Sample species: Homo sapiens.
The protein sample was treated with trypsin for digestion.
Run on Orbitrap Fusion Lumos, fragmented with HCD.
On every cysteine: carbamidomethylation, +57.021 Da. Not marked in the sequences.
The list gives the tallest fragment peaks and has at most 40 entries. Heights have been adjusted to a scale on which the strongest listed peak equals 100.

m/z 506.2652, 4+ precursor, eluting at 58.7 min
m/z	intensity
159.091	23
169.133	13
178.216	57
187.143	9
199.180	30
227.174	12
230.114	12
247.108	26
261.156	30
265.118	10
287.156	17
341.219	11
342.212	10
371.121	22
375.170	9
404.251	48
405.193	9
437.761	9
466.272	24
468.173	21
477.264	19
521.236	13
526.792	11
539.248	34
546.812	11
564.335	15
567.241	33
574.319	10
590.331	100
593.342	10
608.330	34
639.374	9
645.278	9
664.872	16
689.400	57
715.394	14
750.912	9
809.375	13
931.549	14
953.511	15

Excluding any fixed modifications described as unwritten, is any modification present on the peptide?
Yes, namely a diglycine remnant of ubiquitin on K11.

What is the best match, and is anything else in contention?
EYTQATIYVHK[GG]VVDNK
Certainty: very high
Alternatives: -

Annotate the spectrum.
  261.16 y2
  265.12 a2
  477.26 y7++
  526.79 y8++
  574.32 y5
  608.33 y9++
  664.87 y10++
  715.39 y11++
  750.91 y12++
  953.51 y7

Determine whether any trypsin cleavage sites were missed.
No.

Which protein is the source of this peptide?
Ubiquitin carboxyl-terminal hydrolase 48 (USP48, Q86UV5), residues 858 to 873.

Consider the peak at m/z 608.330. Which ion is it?
That peak, m/z 608.330, is y9++: the last 9 residues (YVHKVVDNK), charge 2+.

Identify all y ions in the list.
y2, y5, y7, y8, y9, y10, y11 and y12.